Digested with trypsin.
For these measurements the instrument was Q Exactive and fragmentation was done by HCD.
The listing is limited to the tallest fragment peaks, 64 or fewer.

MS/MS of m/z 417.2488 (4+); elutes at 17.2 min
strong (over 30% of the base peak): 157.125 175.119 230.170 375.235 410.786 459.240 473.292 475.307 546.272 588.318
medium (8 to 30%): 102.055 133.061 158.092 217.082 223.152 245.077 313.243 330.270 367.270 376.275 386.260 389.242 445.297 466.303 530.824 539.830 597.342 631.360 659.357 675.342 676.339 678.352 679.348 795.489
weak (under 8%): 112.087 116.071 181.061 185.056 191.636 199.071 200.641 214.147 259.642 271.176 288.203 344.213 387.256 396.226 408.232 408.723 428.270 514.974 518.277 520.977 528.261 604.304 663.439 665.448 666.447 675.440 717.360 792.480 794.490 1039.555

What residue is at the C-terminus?
It is lysine (K).

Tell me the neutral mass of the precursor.
1664.966 Da, where the mass equals 4 times (m/z − 1.00728).

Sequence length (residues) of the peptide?
Peptide length = 8 residues.

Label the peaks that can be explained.
| m/z | ion |
|---|---|
| 102.06 | E immonium |
| 230.17 | intact tag |
| 367.27 | y2^2+ |
| 376.28 | y1 |
| 410.79 | y3^2+ |
| 445.30 | a2 |
| 466.30 | y4-H2O^2+ |
| 473.29 | b2 |
| 475.31 | y4^2+ |
| 530.82 | y5-H2O^2+ |
| 539.83 | y5^2+ |
| 588.32 | b3 |
| 597.34 | y6^2+ |
| 717.36 | b4 |

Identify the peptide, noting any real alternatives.
DK[TMT6plex]DEESK[TMT6plex]K[TMT6plex] (90%)

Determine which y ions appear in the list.
y1, y2, y3, y4, y5 and y6.

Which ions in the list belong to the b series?
b2, b3 and b4.

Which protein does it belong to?
SWI/SNF-related matrix-associated actin-dependent regulator of chromatin subfamily A member 4 (Smarca4, Q8K1P7), residues 1399 to 1406.